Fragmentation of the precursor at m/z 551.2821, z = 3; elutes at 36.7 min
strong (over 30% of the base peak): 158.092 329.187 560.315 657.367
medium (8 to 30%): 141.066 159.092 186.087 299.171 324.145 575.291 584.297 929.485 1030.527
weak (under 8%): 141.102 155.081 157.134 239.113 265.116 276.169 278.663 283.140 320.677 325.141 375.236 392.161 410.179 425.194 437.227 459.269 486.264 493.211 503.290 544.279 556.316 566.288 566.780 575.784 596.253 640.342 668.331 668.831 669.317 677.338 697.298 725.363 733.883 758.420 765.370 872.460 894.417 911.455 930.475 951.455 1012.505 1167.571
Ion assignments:
276.169: y2+ +RT
375.236: y3+ +V
503.290: y4+ +Q
560.315: y5+ +G
657.367: y6+ +P
329.187: y6++
758.420: y7+ +T
872.460: y8+ +N
929.485: y9+ +G
1030.527: y10+ +T
584.297: y11++ +H
677.338: y12++ +W
733.883: y13++ +L
186.087: b2+ +NA
299.171: b3+ +L
894.417: b8+
486.264: y4-NH3+
640.342: y6-NH3+
320.677: y6-NH3++
1012.505: y10-H2O+
575.291: y11-H2O++
575.784: y11-NH3++
668.331: y12-H2O++
668.831: y12-NH3++
725.363: y13-NH3++
158.092: a2+
155.081: internal PG
239.113: internal HT
283.140: internal PGQ
324.145: internal WH
410.179: internal HTGN
425.194: internal WHT
437.227: internal LWH
159.092: imm. W
Possible identities: {"NALWHTGNTPGQVRT": "99%"}
Chemical formula: C71H110N24O22; Calculated mass: 1650.8227 Da; Precursor error: +1.1 ppm; Bonds covered: 12 of 14; Neutral mass: 1650.824 Da

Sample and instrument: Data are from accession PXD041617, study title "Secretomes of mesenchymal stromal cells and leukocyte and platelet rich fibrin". Biological source: Homo sapiens. Proteolysis: trypsin. Spectra were acquired by HCD fragmentation; the instrument was LTQ Orbitrap Elite.